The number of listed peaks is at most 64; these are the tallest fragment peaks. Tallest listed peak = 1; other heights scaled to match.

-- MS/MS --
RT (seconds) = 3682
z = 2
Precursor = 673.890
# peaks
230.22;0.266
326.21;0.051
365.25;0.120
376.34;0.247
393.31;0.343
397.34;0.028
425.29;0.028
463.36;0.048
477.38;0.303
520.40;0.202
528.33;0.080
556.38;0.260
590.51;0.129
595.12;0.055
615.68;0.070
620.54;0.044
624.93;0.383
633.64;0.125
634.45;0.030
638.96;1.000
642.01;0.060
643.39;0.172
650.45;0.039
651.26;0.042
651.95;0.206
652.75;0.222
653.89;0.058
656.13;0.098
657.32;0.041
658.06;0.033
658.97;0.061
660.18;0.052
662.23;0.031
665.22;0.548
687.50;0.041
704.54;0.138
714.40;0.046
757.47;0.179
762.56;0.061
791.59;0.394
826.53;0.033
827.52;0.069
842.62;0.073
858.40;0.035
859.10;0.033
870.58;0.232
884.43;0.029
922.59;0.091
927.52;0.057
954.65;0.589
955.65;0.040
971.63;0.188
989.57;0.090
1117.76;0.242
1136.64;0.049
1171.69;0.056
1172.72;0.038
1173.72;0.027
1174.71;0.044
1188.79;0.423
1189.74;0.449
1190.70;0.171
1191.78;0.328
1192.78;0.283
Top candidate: [TMT6plex]-YYSNLTK[TMT6plex]
Assignment confidence: almost certain
Modified residues: a TMT 6/10/11-plex tag on the N-terminus and a TMT 6/10/11-plex tag on K7 | Matched intensity: 41% | Taxon: Homo sapiens | Precursor neutral mass: 1345.765 Da
Marked peaks:
  954.65 y6
  665.22 parent-H2O^2
  791.59 y5
  393.31 b1
  477.38 y2
  556.38 b2
  376.34 y1
  870.58 b5
  971.63 b6
  757.47 b4
  643.39 b3
  704.54 y4
  590.51 y3
  365.25 a1
  528.33 a2
  842.62 a5
  687.50 y4-NH3
  955.65 y6 iso1

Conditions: Species sampled: Homo sapiens. Digestion enzyme: trypsin. Note that the data were acquired on Orbitrap Fusion Lumos with CID fragmentation. Fragments were measured at unit resolution, so match them within 0.5 m/z.